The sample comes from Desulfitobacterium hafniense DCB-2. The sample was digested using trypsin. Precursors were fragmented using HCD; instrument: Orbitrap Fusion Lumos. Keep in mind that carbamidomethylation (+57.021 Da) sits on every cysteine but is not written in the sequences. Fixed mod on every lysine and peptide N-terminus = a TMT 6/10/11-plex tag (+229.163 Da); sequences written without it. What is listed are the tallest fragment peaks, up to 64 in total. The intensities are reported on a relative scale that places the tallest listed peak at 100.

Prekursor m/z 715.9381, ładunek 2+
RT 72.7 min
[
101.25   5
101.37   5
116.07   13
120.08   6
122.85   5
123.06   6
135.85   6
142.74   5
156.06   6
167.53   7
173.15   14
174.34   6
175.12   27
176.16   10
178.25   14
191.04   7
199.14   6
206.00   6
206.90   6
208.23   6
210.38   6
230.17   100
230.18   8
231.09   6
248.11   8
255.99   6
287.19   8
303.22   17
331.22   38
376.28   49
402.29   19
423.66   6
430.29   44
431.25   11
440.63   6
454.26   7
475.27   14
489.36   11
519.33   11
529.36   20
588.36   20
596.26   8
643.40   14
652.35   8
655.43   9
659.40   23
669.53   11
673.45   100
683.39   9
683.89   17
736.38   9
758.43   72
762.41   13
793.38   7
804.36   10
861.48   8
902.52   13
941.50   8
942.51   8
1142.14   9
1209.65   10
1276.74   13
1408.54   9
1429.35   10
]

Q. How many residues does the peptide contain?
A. Residues: 9.

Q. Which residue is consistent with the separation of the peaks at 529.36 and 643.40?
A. The gap amounts to 114.04; the matching residue is asparagine (N) at residue mass 114.04.

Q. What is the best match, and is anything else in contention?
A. TVVNDPSLK
Confidence: 99%
Could also be: -

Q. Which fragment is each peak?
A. 230.17 whole tag, 673.45 y4, 758.43 b5, 376.28 y1, 430.29 b2, 331.22 b1, 529.36 b3, 402.29 a2, 303.22 a1, 643.40 b4, 902.52 y6, 489.36 y2, 655.43 y4-H2O, 942.51 b7, 199.14 int VV

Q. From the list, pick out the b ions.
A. b1, b2, b3, b4, b5 and b7.

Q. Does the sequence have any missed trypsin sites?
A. No, none.